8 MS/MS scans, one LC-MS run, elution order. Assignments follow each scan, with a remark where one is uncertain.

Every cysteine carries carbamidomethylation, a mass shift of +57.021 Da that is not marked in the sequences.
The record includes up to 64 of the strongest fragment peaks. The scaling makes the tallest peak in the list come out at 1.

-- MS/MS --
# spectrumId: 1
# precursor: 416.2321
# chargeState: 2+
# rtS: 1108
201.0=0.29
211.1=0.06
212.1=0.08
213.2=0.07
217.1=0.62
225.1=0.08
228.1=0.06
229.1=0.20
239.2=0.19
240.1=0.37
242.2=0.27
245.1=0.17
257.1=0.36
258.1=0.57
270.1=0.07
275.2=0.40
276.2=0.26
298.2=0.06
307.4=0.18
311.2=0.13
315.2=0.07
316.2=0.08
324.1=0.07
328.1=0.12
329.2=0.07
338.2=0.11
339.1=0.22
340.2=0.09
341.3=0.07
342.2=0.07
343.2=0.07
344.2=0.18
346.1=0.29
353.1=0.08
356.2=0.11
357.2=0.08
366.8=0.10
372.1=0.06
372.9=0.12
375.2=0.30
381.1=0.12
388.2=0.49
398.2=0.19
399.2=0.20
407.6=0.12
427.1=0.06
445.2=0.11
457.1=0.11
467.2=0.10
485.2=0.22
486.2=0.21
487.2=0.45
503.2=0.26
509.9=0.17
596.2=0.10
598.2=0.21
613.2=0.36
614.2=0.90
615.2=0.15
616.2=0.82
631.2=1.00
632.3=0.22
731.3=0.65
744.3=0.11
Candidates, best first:
* SLQQVEK (85%)
PTMs: none | Order not shown by the fragments: V5-K7
Assigned peaks:
201.0  b2
311.2  b3-H2O
316.2  y5++
329.2  b3
375.2  y3
457.1  b4
485.2  y4-H2O
503.2  y4
631.2  y5
632.3  y5 iso1
744.3  y6

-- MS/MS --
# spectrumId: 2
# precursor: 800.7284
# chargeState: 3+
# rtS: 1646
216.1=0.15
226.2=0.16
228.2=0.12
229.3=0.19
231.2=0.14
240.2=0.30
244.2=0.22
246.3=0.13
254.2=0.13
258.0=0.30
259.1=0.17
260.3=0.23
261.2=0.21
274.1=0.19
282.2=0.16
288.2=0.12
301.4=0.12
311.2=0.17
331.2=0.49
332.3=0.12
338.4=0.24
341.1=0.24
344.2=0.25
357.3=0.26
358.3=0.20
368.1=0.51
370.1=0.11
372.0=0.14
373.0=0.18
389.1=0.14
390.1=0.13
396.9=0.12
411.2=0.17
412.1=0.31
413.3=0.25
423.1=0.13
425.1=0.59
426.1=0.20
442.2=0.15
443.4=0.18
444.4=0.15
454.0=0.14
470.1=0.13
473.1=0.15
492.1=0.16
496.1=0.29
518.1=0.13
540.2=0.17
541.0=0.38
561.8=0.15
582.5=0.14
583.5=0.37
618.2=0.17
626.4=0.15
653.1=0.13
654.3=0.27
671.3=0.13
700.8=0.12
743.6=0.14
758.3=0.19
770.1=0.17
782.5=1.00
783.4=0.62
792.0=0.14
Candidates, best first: not identified

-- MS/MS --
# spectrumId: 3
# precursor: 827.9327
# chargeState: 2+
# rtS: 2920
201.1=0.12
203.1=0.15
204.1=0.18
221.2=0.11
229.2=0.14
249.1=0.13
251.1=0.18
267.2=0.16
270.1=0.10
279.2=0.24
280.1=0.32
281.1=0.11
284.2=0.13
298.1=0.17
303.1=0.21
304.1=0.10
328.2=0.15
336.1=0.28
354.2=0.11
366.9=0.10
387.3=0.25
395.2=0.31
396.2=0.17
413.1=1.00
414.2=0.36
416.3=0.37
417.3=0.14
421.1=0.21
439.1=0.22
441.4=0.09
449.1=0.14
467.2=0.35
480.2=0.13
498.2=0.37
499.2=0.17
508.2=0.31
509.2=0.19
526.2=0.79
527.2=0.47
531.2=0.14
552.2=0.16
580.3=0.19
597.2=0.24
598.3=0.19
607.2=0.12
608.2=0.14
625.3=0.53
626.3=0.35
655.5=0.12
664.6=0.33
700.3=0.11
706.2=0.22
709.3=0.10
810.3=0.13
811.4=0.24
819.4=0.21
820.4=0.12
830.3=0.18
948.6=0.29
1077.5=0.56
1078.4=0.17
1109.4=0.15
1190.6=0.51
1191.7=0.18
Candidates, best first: none found

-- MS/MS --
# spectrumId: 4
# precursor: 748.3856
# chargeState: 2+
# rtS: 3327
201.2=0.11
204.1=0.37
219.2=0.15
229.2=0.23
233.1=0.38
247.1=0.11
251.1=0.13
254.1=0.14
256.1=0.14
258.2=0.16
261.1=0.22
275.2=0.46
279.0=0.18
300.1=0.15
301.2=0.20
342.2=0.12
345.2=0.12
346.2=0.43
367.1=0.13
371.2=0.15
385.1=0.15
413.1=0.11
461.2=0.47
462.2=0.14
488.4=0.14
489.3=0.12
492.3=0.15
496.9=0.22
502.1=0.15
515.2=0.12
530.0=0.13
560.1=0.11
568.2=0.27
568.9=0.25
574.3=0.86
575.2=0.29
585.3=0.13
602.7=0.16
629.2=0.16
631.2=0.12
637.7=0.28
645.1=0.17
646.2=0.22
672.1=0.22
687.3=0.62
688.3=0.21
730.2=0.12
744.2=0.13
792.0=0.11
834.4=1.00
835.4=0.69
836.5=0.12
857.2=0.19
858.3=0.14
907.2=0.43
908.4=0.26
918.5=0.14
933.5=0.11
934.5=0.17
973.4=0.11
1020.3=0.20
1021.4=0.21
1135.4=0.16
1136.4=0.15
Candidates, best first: no confident match

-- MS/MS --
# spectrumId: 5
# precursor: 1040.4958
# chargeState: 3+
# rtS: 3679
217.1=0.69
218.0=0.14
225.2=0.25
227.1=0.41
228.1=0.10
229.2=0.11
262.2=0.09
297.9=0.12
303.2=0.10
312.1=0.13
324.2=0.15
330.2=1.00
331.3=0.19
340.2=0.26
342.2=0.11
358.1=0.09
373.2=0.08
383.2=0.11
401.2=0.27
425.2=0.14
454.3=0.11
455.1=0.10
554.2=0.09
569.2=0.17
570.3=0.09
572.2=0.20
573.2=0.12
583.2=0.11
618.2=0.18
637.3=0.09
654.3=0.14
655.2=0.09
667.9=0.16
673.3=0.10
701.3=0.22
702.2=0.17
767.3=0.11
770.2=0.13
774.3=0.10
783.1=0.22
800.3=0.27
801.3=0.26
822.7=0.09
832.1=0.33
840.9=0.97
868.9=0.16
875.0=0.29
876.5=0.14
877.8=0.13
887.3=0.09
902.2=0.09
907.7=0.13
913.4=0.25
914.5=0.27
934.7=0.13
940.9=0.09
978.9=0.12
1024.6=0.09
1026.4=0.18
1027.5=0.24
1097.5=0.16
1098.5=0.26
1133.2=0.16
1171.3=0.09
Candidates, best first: unknown

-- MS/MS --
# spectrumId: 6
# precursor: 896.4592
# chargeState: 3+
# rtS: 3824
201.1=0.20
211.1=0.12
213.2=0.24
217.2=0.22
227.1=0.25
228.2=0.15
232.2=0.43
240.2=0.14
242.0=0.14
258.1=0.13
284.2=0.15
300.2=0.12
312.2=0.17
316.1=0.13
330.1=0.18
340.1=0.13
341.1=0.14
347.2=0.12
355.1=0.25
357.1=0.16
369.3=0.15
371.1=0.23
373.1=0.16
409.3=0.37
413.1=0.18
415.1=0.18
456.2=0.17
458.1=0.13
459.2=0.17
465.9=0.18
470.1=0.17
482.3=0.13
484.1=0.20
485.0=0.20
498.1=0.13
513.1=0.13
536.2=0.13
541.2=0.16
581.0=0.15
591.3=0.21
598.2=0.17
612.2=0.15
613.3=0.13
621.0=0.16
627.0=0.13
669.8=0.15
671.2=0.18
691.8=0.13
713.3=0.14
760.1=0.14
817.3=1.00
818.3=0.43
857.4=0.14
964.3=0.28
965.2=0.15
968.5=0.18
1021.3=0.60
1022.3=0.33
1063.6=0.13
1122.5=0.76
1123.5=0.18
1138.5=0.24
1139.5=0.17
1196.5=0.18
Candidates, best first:
* LLQENGVNVIGISEVTGFPEIMDGR (90%)
PTMs: none | Order not shown by the fragments: G6-V15, P19-E20, I21-M22, G24-R25
Assigned peaks:
227.1  b2
232.2  y2
330.1  y3-NH3
347.2  y3
355.1  b3
409.3  y7++
484.1  b4
591.3  y5
598.2  b5
817.3  y7
818.3  y7 iso1
964.3  y8
965.2  y8 iso1
1021.3  y9
1022.3  y9 iso1
1063.6  b10-NH3
1122.5  y10
1123.5  y10 iso1

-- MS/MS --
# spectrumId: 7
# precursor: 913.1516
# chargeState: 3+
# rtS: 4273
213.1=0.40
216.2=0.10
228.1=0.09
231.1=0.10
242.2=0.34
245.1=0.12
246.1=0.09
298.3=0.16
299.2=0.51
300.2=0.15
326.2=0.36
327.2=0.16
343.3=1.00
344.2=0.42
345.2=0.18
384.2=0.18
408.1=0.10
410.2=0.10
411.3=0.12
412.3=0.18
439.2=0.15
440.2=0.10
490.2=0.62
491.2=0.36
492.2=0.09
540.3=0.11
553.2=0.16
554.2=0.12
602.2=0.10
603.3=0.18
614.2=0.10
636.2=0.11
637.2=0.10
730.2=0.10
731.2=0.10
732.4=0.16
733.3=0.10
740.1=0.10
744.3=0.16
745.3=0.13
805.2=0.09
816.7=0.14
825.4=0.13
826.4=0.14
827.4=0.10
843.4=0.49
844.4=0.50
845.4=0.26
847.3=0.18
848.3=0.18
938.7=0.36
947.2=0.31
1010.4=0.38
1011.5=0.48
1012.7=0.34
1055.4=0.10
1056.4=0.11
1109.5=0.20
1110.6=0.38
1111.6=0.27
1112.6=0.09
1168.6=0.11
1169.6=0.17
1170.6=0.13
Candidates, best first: unknown

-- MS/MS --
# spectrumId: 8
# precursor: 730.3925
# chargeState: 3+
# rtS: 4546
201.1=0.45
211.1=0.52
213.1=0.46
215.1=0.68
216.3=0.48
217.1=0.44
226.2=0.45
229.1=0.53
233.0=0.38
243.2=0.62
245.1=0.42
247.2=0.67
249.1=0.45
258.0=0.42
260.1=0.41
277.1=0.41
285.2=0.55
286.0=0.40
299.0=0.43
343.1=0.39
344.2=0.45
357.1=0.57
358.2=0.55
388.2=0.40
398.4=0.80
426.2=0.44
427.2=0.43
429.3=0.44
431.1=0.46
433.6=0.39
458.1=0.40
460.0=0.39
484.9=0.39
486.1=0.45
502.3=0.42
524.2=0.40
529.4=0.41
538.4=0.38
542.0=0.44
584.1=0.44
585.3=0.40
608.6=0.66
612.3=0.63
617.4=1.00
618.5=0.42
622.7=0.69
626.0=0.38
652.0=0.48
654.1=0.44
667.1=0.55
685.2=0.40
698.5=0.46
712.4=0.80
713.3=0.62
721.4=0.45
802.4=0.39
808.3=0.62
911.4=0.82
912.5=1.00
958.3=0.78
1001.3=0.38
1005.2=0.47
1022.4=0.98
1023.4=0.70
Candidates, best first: none found

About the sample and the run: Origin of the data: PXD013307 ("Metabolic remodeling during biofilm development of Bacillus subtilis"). The origin of the sample is Bacillus subtilis subsp. subtilis NCIB 3610 = ATCC 6051 = DSM 10. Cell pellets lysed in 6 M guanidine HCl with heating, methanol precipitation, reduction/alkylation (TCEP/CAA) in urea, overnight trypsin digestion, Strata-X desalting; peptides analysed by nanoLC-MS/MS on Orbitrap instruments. Sample conditions: strain: NCIB 3610; material: pellicle biofilm cells; time: 28 h. Enzyme used for proteolysis: trypsin. Frag. method: HCD. Fragments were measured at unit resolution, so match them within 0.5 m/z.